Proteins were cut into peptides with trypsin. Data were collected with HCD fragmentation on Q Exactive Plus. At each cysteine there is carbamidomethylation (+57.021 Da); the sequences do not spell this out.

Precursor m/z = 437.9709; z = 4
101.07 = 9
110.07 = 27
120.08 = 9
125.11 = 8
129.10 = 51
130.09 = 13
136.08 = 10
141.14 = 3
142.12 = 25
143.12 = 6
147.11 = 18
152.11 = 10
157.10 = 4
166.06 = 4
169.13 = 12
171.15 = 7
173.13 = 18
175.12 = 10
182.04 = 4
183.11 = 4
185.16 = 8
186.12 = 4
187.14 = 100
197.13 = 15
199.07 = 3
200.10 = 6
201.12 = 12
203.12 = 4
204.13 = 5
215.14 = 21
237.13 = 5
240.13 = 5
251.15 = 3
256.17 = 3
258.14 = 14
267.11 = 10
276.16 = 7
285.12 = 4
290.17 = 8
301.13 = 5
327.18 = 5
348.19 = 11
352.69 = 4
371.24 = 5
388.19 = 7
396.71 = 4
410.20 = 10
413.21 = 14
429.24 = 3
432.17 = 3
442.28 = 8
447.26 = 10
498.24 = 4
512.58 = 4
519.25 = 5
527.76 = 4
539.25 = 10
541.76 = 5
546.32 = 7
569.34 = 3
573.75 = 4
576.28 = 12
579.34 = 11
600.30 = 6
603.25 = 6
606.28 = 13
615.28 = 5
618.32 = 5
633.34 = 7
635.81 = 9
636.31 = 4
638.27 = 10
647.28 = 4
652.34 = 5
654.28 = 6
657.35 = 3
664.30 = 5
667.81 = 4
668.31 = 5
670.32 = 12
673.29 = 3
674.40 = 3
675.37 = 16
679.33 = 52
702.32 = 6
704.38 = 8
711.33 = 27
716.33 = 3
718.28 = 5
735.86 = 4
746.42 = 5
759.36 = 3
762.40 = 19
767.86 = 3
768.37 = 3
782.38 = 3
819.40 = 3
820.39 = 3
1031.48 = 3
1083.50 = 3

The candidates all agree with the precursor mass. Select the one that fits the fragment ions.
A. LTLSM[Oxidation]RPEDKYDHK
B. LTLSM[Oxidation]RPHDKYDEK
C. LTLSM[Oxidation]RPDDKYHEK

The answer is C, LTLSM[Oxidation]RPDDKYHEK. b and y ions that find a matching peak: 7 for A, 7 for B and 13 for C.

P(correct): 0.99
Assignments: {"187.14": "a2", "679.33": "y11-CH4SO^2+", "129.10": "y1-H2O", "711.33": "y11^2+", "110.07": "immonium H", "215.14": "b2", "147.11": "y1", "197.13": "b2-H2O", "258.14": "y2-H2O", "413.21": "y3", "130.09": "y1-NH3", "576.28": "y4", "136.08": "immonium Y", "410.20": "y6^2+", "635.81": "y10-CH4SO^2+", "704.38": "y5", "276.16": "y2", "702.32": "y11-H2O^2+", "668.31": "y10^2+ isotope", "667.81": "y10^2+", "352.69": "y5^2+", "819.40": "y6", "768.37": "y12^2+ isotope", "1031.48": "y8", "767.86": "y12^2+", "759.36": "y12-NH3^2+"}